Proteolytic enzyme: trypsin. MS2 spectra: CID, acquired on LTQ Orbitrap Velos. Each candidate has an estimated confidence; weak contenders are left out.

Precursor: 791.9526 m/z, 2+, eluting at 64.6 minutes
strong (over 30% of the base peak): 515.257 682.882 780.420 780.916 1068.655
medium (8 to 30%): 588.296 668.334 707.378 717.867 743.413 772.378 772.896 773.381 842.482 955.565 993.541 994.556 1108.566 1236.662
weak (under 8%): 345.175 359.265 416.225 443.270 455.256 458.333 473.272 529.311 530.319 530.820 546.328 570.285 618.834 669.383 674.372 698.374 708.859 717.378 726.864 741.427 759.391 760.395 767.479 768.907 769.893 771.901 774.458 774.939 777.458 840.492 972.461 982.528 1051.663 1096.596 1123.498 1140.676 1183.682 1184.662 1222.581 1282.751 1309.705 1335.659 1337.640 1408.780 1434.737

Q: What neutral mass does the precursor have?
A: The value is 1581.891 Da, the product of (m/z − 1.00728) and 2.

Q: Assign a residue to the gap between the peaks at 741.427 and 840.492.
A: Gap of 99.065 observed, consistent with residue mass 99.068 for valine (V).

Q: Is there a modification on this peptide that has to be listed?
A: No, nothing to report.

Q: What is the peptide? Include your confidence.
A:
- SGRVDILVNNAGIVR, probability 99%

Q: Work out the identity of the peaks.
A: 515.257 -> b5; 741.427 -> b7; 743.413 -> y7; 840.492 -> b8; 842.482 -> y8; 955.565 -> y9; 1068.655 -> y10; 1183.682 -> y11; 1282.751 -> y12; 1309.705 -> b13; 1408.780 -> b14

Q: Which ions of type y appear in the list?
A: y7, y8, y9, y10, y11 and y12.

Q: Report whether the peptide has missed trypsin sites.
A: 1, C-terminal to R3.

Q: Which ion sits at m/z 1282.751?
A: The ion observed at m/z 1282.751 is y12. It represents the last 12 residues (VDILVNNAGIVR), charge 1+.

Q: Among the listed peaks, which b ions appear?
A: b5, b7, b8, b13 and b14.